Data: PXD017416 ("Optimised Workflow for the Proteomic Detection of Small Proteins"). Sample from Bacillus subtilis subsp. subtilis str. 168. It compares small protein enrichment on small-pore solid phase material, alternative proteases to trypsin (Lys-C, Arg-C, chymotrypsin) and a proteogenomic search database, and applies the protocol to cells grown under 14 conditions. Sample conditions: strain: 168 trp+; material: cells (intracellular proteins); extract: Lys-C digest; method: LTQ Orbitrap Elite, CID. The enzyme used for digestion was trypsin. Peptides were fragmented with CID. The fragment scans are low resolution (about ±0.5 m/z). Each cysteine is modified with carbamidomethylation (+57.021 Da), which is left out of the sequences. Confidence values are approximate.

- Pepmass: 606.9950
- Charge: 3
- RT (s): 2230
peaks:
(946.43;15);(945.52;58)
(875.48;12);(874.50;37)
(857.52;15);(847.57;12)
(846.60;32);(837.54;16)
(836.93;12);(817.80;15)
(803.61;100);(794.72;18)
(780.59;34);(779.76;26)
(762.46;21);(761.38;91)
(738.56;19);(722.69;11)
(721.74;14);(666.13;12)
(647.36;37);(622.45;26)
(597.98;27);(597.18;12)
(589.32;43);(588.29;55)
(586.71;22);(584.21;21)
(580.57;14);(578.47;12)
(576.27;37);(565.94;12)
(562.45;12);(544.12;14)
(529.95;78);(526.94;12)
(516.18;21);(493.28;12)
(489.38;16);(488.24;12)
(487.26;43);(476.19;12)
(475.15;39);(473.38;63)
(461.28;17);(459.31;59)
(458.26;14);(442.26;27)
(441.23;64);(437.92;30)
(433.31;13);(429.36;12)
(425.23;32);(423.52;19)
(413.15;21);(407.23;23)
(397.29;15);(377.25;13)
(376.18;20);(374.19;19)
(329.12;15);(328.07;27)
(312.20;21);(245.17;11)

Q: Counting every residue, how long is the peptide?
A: 16 residues long.

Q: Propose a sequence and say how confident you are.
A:
  GENRYLLVINASNIDK | firm

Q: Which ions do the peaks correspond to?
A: 245.17 y2-NH3 or y4++ | 437.92 y8++ | 473.38 b8++ | 487.26 y9++ | 489.38 y4 | 529.95 b9++ | 544.12 y10++ | 576.27 y5 | 588.29 y15+++ | 622.45 b11++ | 647.36 y6 | 666.13 b12++ | 761.38 y7 | 762.46 y7 iso1 | 836.93 b15++ | 846.60 b7 | 847.57 b7 iso1 | 874.50 y8 | 875.48 y8 iso1 | 945.52 b8 | 946.43 b8 iso1

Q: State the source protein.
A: Aminomethyltransferase (gcvT, P54378), residues 104 to 119.

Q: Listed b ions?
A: b7, b8, b9, b11, b12 and b15.